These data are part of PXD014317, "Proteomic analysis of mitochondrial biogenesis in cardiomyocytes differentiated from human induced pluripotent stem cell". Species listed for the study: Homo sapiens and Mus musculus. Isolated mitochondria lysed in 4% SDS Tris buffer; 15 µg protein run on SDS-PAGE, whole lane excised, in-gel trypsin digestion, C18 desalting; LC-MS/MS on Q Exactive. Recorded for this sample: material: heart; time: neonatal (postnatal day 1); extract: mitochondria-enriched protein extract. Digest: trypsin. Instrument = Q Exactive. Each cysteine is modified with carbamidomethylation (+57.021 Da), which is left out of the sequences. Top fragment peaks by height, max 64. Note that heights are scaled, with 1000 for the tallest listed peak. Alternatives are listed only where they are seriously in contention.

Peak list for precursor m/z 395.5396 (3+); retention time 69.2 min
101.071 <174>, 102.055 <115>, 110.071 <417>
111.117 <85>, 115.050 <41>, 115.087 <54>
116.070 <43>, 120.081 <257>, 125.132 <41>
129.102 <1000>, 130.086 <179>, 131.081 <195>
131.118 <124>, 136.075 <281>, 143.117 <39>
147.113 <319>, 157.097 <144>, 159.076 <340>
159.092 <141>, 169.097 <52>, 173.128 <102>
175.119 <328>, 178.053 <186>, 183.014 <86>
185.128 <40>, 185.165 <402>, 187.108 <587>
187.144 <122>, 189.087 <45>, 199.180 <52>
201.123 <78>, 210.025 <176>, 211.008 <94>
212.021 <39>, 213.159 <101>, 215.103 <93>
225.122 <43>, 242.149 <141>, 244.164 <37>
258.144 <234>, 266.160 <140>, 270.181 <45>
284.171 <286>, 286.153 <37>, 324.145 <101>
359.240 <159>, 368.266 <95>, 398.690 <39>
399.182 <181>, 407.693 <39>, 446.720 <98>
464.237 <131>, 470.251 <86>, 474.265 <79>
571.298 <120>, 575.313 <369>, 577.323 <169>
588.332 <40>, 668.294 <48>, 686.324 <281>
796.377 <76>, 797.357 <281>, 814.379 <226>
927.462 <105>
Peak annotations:
101.071: imm Q
110.071: imm H
129.102: y1-H2O
130.086: y1-NH3
131.081: a2
147.113: y1
159.076: b2
159.092: imm W
258.144: b3
266.160: y2-H2O
270.181: int(GVI)
284.171: y2
286.153: y4(2+)
398.690: y6-H2O(2+)
399.182: y6-NH3(2+)
407.693: y6(2+)
464.237: y7(2+)
470.251: y3
571.298: y4
686.324: y5
796.377: y6-H2O
797.357: y6-NH3
814.379: y6
927.462: y7
Interpretation: TGVIQDTWHK [firm]
Formula: C53H81N15O16
Calculated monoisotopic mass: 1183.5986 Da
Precursor mass error: -1.3 ppm
Share of listed intensity explained: 49%
Bond coverage: 8 of 9
Protein's organism: Mus musculus
Precursor neutral mass: 1183.597 Da
Residues whose order the peaks leave open: T1-G2